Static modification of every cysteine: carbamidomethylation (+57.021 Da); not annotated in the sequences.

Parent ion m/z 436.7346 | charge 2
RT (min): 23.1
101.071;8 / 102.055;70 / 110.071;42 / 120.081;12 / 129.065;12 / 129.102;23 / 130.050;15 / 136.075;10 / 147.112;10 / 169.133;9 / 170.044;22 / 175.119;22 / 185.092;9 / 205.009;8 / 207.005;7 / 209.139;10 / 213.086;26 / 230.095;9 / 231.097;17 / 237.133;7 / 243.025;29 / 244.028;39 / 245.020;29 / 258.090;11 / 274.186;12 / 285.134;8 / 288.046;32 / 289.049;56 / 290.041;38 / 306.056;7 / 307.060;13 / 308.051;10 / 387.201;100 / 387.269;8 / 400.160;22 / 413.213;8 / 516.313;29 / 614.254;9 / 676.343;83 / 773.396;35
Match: VPCELVR
Match confidence: secure
Mods: only the fixed ones; Theoretical neutral mass: 871.4586 Da; Mass error: -4.5 ppm; Explained intensity: 40%; Backbone bonds with an ion: 6 of 6; Stretches of unproven order: none
Explained peaks: 387.201 = y6++; 676.343 = y5; 102.055 = imm. E; 773.396 = y6; 516.313 = y4; 175.119 = y1; 274.186 = y2; 169.133 = a2; 387.269 = y3

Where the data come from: The enzyme used for digestion was trypsin. Mass spectrometer: Q Exactive HF-X.